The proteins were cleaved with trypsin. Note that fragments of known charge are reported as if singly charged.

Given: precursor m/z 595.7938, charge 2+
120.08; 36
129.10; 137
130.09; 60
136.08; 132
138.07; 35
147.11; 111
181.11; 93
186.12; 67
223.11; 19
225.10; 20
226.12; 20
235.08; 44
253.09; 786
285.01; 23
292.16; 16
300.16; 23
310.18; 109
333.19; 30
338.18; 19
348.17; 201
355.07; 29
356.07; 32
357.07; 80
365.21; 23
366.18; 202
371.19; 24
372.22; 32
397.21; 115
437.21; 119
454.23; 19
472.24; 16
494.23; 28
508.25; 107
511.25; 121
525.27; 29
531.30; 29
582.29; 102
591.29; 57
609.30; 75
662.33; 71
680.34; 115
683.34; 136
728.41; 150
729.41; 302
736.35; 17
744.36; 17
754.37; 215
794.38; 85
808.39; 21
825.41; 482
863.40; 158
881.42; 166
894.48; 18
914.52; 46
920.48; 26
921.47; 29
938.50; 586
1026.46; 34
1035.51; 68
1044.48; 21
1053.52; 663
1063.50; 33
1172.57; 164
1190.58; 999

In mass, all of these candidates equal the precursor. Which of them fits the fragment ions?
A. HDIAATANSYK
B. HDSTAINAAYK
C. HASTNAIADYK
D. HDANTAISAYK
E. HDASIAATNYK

A

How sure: 0.99
Ion assignments: y(1)-H2O 129.10 | y(1)-NH3 130.09 | Y immonium 136.08 | y(1) 147.11 | a(2) 225.10 | b(2)-H2O 235.08 | b(2) 253.09 | y(2)-H2O 292.16 | int(DIA) 300.16 | y(2) 310.18 | a(3) 338.18 | b(3)-H2O 348.17 | b(3) 366.18 | int(DIAA) 371.19 | y(3) 397.21 | b(4) 437.21 | y(4)-NH3 494.23 | b(5) 508.25 | y(4) 511.25 | y(5) 582.29 | b(6)-H2O 591.29 | b(6) 609.30 | b(7)-H2O 662.33 | b(7) 680.34 | y(6) 683.34 | y(7) 754.37 | b(8) 794.38 | y(8)-NH3 808.39 | y(8) 825.41 | b(9)-H2O 863.40 | b(9) 881.42 | y(9)-H2O 920.48 | y(9)-NH3 921.47 | y(9) 938.50 | b(10)-H2O 1026.46 | y(10)-H2O 1035.51 | b(10) 1044.48 | y(10) 1053.52 | parent 1190.58